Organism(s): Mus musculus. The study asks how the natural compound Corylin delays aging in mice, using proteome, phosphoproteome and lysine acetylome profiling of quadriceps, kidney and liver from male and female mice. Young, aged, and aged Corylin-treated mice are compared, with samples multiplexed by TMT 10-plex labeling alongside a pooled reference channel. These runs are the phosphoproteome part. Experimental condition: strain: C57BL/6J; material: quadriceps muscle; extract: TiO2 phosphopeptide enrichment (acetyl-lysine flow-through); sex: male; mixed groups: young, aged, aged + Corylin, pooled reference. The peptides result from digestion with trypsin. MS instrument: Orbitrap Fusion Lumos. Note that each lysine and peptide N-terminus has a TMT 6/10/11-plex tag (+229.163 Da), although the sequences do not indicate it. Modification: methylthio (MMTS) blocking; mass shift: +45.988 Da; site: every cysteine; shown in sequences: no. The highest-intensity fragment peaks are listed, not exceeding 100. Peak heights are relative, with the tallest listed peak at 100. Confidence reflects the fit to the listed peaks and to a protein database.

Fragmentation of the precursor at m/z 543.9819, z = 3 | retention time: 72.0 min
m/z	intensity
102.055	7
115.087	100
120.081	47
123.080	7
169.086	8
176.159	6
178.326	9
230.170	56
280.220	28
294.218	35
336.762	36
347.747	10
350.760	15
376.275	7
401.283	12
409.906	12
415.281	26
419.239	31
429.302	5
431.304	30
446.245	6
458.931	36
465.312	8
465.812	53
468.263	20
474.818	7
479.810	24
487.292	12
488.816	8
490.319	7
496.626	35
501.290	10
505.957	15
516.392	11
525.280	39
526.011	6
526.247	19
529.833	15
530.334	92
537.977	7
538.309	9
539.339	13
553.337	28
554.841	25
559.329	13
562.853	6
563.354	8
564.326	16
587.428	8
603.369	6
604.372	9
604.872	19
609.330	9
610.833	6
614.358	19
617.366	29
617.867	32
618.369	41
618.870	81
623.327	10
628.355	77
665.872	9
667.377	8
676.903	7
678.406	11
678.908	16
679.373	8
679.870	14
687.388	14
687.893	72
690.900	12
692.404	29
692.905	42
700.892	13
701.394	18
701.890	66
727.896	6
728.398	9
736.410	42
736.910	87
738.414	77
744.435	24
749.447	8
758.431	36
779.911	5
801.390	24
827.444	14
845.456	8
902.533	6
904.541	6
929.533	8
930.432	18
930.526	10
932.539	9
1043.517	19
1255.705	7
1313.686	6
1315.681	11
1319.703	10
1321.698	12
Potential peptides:
- KIEFECK [80%]
Observed mass: 1628.924 Da
Peak annotations: [(376.275, "y1"), (801.390, "y4"), (930.432, "y5"), (1043.517, "y6"), (587.428, "b1"), (294.218, "b1++"), (350.760, "b2++"), (415.281, "b3++"), (488.816, "b4++"), (553.337, "b5++"), (479.810, "b4-H2O++"), (537.977, "prec-H2O+++"), (538.309, "prec-NH3+++"), (102.055, "immonium E"), (120.081, "immonium F"), (230.170, "whole tag")]